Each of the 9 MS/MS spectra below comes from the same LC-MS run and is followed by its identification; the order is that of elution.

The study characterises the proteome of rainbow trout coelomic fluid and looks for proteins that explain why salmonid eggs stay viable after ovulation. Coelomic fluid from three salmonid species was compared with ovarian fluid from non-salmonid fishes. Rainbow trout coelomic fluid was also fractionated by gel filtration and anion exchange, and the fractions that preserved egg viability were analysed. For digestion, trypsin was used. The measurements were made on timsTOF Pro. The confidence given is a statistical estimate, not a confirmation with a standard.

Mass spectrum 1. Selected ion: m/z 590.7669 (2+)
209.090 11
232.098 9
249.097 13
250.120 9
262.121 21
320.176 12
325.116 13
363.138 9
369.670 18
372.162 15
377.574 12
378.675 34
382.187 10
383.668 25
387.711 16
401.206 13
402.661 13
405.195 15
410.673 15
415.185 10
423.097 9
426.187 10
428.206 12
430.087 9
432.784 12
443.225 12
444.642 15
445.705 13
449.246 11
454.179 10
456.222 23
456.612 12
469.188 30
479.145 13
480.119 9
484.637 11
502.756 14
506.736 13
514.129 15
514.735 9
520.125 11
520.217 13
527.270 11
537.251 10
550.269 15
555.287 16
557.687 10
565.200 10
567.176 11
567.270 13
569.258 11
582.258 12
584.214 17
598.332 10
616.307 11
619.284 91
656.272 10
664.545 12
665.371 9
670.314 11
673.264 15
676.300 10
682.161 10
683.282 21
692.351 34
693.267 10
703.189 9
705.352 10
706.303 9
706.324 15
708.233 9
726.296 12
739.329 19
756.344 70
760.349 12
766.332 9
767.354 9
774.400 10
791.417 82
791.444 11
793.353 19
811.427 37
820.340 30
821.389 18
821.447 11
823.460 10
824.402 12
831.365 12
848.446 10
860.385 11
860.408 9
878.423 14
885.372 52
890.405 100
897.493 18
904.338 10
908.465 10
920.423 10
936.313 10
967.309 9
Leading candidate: NFVHVDM(ox)M(ox)R [good]
Elemental formula: C49H77N15O15S2
Precursor neutral mass: 1179.519 Da
Residues the ladder does not order: N1-F2, M7-R9
Peak labels: [(469.188, "y3"), (584.214, "y4"), (683.282, "y5"), (820.340, "y6"), (410.673, "y6²⁺"), (262.121, "b2"), (520.217, "y4-CH4SO"), (619.284, "y5-CH4SO"), (756.344, "y6-CH4SO"), (378.675, "y6-CH4SO²⁺")]

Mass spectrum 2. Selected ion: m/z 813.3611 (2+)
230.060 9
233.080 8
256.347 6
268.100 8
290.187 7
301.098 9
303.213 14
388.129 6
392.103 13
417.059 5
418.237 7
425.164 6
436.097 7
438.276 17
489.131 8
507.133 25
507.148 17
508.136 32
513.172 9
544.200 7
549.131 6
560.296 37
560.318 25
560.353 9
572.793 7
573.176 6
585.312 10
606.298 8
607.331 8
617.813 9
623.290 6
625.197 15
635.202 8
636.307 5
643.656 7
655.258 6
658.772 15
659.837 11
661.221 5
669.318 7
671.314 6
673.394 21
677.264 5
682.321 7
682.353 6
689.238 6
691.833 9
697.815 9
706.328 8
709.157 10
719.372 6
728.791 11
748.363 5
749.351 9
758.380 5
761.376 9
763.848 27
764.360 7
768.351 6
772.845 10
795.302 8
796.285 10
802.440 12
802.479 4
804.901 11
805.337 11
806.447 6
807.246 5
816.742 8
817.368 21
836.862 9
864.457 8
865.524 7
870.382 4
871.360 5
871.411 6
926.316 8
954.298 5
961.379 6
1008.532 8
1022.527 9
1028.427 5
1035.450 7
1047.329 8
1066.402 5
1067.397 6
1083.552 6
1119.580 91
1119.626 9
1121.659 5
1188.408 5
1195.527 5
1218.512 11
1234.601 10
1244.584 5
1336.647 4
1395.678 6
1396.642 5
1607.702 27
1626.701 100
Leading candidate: C(cam)AC(cam)DPGYELAADKR [firm]
Elemental formula: C66H104N20O24S2
Precursor neutral mass: 1624.708 Da
Residues the ladder does not order: C1-A2, G6-Y7, K13-R14
Peak labels: [(303.213, "y2"), (418.237, "y3"), (560.318, "y5"), (673.394, "y6"), (802.440, "y7"), (1022.527, "y9"), (1119.580, "y10"), (560.296, "y10²⁺"), (1234.601, "y11"), (617.813, "y11²⁺"), (697.815, "y12²⁺"), (392.103, "b3"), (507.133, "b4"), (1066.402, "b9"), (489.131, "b4-H2O"), (1067.397, "b9 isotope")]

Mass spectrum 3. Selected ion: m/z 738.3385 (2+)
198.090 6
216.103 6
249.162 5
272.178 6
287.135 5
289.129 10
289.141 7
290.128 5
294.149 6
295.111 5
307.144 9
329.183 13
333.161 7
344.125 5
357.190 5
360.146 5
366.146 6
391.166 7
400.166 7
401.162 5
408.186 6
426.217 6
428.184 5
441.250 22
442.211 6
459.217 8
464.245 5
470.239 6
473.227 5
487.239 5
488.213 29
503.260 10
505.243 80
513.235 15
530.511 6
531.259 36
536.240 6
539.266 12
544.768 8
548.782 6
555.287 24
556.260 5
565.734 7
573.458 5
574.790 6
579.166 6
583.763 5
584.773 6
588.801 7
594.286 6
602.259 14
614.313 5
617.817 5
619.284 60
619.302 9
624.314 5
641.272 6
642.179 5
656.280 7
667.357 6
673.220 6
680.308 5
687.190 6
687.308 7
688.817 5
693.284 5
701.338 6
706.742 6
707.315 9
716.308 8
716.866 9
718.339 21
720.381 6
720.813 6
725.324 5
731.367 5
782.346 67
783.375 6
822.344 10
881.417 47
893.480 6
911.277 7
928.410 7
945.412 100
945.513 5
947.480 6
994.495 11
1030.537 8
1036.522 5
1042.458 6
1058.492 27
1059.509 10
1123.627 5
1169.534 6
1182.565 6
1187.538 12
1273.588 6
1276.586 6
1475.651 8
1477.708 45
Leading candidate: MASQIYYNPNM(ox)K [firm]
Elemental formula: C64H98N16O20S2
Precursor neutral mass: 1474.662 Da
Residues the ladder does not order: M1-A2, S3-Q4, M11-K12
Peak labels: [(294.149, "y2"), (408.186, "y3"), (505.243, "y4"), (619.284, "y5"), (782.346, "y6"), (945.412, "y7"), (1058.492, "y8"), (1273.588, "y10"), (531.259, "b5"), (391.166, "y3-NH3"), (488.213, "y4-NH3"), (555.287, "y5-CH4SO"), (602.259, "y5-NH3"), (881.417, "y7-CH4SO"), (994.495, "y8-CH4SO"), (1169.534, "y9-NH3"), (400.166, "b4-H2O"), (287.135, "int ASQ"), (329.183, "int SQI")]

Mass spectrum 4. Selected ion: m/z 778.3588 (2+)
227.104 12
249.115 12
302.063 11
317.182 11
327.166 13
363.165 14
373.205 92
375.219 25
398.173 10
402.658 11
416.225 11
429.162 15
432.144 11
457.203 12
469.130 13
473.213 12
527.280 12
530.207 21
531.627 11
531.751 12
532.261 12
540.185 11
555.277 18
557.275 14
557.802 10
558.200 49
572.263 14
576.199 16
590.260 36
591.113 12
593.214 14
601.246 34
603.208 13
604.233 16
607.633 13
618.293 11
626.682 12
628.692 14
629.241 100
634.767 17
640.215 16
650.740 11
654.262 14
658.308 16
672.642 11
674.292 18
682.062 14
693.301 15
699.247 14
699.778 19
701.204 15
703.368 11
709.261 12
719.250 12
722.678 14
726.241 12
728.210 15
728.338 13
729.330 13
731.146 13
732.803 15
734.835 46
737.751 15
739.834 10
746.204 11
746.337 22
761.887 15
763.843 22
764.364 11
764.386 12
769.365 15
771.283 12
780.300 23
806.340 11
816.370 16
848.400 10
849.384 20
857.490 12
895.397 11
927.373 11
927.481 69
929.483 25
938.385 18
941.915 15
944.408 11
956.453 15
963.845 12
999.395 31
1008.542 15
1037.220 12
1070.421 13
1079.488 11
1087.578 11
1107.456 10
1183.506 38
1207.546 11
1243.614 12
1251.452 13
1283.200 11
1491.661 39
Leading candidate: SPEDEAPTGDAIPEK [firm]
Elemental formula: C65H102N16O28
Precursor neutral mass: 1554.703 Da
Residues the ladder does not order: P2-D4, P7-D10, P13-K15
Peak labels: [(373.205, "y3"), (927.481, "y9"), (734.835, "y14²⁺"), (429.162, "b4"), (558.200, "b5"), (629.241, "b6"), (999.395, "b10"), (1070.421, "b11"), (1183.506, "b12"), (555.277, "y11-H2O²⁺"), (540.185, "b5-H2O"), (530.207, "a5"), (601.246, "a6"), (769.365, "prec-H2O²⁺"), (327.166, "int APTG")]

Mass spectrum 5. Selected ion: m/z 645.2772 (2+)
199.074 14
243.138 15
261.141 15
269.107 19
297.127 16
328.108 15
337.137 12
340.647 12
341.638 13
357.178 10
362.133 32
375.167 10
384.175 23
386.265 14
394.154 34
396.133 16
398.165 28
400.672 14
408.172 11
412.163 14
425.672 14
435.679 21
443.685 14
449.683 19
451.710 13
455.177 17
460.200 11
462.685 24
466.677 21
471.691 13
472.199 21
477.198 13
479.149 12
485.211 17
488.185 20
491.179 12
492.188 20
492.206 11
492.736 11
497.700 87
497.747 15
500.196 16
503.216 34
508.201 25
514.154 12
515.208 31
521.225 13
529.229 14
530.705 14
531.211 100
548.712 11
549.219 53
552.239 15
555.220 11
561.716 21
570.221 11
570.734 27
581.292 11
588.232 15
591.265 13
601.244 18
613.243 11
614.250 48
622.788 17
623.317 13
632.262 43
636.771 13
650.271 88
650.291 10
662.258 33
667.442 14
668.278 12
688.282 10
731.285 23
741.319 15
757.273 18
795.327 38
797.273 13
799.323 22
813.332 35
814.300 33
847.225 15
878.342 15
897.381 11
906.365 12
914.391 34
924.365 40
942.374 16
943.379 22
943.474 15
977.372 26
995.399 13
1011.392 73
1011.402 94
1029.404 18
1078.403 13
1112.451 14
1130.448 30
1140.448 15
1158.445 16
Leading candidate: TYM(ox)HTYESEI [good]
Elemental formula: C56H80N12O21S
Precursor neutral mass: 1288.540 Da
Residues the ladder does not order: T1-M3
Peak labels: [(261.141, "y2"), (412.163, "b3"), (549.219, "b4"), (650.271, "b5"), (813.332, "b6"), (942.374, "b7"), (471.691, "b7²⁺"), (1029.404, "b8"), (515.208, "b8²⁺"), (1158.445, "b9"), (243.138, "y2-H2O"), (394.154, "b3-H2O"), (531.211, "b4-H2O"), (632.262, "b5-H2O"), (795.327, "b6-H2O"), (398.165, "b6-H2O²⁺"), (924.365, "b7-H2O"), (462.685, "b7-H2O²⁺"), (1011.392, "b8-H2O"), (1140.448, "b9-H2O"), (570.734, "b9-H2O²⁺"), (521.225, "a4"), (636.771, "prec-NH3²⁺")]

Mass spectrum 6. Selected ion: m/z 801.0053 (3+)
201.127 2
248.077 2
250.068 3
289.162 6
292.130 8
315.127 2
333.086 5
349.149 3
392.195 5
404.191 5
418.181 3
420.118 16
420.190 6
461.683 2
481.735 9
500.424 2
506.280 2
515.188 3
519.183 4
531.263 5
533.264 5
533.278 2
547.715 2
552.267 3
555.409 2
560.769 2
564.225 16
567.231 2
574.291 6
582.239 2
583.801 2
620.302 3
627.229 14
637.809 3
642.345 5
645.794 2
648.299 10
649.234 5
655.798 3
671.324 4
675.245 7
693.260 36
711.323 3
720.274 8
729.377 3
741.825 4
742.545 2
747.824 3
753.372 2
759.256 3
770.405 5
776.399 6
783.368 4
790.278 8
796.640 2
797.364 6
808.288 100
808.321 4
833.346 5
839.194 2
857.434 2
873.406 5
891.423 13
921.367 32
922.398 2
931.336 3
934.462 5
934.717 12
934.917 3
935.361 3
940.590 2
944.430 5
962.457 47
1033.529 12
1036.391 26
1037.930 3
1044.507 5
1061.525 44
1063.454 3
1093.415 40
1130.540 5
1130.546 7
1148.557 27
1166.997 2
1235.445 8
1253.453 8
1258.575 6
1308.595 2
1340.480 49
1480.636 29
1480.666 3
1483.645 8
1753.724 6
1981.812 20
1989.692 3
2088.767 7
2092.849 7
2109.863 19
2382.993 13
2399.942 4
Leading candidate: AGYQLDKDAVSC(cam)GDIDEC(cam)DGGR [firm]
Elemental formula: C95H149N29O40S2
Precursor neutral mass: 2399.994 Da
Residues the ladder does not order: A1-Y3, G20-R22
Peak labels: [(289.162, "y3"), (404.191, "y4"), (564.225, "y5"), (693.260, "y6"), (808.288, "y7"), (921.367, "y8"), (1036.391, "y9"), (1093.415, "y10"), (1253.453, "y11"), (627.229, "y11²⁺"), (1340.480, "y12"), (720.274, "y13²⁺"), (1753.724, "y16"), (1981.812, "y18"), (2109.863, "y19"), (292.130, "b3"), (420.190, "b4"), (533.278, "b5"), (648.299, "b6"), (776.399, "b7"), (891.423, "b8"), (962.457, "b9"), (481.735, "b9²⁺"), (1061.525, "b10"), (531.263, "b10²⁺"), (1148.557, "b11"), (1308.595, "b12"), (1480.636, "b14"), (797.364, "b15²⁺"), (675.245, "y6-H2O"), (790.278, "y7-H2O"), (1235.445, "y11-H2O"), (2092.849, "y19-NH3"), (873.406, "b8-H2O"), (944.430, "b9-H2O"), (1044.507, "b10-NH3"), (1130.546, "b11-H2O"), (645.794, "b12-H2O²⁺"), (392.195, "a4"), (620.302, "a6"), (934.462, "a9"), (1033.529, "a10"), (333.086, "int C(cam)GD"), (349.149, "int GYQ"), (420.118, "int SC(cam)GD")]

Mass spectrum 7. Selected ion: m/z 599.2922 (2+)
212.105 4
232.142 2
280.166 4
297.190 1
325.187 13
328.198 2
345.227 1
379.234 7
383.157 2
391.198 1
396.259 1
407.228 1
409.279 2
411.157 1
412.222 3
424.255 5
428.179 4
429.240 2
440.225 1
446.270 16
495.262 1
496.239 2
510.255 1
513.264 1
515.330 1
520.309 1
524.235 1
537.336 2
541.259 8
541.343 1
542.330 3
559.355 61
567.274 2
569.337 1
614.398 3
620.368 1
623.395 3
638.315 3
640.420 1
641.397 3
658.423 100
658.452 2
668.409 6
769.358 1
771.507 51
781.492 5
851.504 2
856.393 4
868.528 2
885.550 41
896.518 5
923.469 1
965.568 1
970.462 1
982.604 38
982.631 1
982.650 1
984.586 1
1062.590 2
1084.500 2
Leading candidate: IDISMAGFSEK [good]
Elemental formula: C52H84N12O18S
Precursor neutral mass: 1196.570 Da
Residues the ladder does not order: D2-I3, F8-K11
Peak labels: [(510.255, "y4"), (567.274, "y5"), (638.315, "y6"), (769.358, "y7"), (856.393, "y8"), (1084.500, "y10"), (429.240, "b4")]
Probably co-isolated: TDPNIVLTLGR/2 at m/z 599.84, with y2 232.142, y3 345.227, b4 428.179, y4 446.270, b5 541.259, y5 559.355, y6 658.423, y7 771.507, y8 885.550, y9 982.604

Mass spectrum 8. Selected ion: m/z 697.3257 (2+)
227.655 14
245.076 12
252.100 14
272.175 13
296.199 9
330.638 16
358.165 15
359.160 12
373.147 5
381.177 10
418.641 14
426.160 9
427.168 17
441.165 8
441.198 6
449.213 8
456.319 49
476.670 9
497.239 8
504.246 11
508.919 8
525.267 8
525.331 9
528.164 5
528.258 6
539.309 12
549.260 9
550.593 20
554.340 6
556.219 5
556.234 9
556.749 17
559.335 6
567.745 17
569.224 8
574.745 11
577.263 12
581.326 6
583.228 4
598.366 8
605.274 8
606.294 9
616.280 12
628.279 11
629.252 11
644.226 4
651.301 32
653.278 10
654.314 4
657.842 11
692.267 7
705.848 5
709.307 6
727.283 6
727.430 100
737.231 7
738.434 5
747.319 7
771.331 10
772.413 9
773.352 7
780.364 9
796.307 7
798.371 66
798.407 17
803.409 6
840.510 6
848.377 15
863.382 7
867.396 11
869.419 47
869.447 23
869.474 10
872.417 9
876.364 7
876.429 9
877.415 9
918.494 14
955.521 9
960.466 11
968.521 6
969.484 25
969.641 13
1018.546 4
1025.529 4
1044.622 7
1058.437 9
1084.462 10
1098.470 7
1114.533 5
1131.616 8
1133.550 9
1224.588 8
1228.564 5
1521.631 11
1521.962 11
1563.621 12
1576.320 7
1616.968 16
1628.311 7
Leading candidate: FDYVAFFNGGEK [good]
Elemental formula: C67H88N14O19
Precursor neutral mass: 1392.637 Da
Residues the ladder does not order: F1-Y3, N8-K12
Peak labels: [(504.246, "y5"), (651.301, "y6"), (798.371, "y7"), (869.419, "y8"), (426.160, "b3"), (780.364, "y7-H2O"), (1114.533, "y10-NH3"), (1228.564, "y11-H2O")]

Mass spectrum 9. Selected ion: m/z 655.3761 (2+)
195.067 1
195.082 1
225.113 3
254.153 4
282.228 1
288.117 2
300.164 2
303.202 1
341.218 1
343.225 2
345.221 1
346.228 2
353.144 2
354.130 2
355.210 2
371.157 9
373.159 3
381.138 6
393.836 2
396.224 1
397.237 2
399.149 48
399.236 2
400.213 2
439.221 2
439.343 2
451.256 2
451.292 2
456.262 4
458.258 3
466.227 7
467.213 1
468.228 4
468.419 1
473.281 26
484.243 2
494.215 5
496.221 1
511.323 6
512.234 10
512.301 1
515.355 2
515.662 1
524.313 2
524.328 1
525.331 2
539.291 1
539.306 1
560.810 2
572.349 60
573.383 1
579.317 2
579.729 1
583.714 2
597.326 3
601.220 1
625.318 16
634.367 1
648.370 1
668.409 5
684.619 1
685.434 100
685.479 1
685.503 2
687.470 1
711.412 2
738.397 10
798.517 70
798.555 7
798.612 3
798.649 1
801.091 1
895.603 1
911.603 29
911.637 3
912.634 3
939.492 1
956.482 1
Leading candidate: (pyro)-QTGELILVQGLR [firm]
Elemental formula: C58H100N16O18
Precursor neutral mass: 1308.738 Da
Residues the ladder does not order: Q1-E4, G10-R12
Peak labels: [(345.221, "y3"), (473.281, "y4"), (572.349, "y5"), (685.434, "y6"), (798.517, "y7"), (911.603, "y8"), (399.149, "b4"), (512.234, "b5"), (625.318, "b6"), (738.397, "b7"), (668.409, "y6-NH3"), (381.138, "b4-H2O"), (371.157, "a4"), (597.326, "a6"), (288.117, "int TGE"), (341.218, "int LVQ")]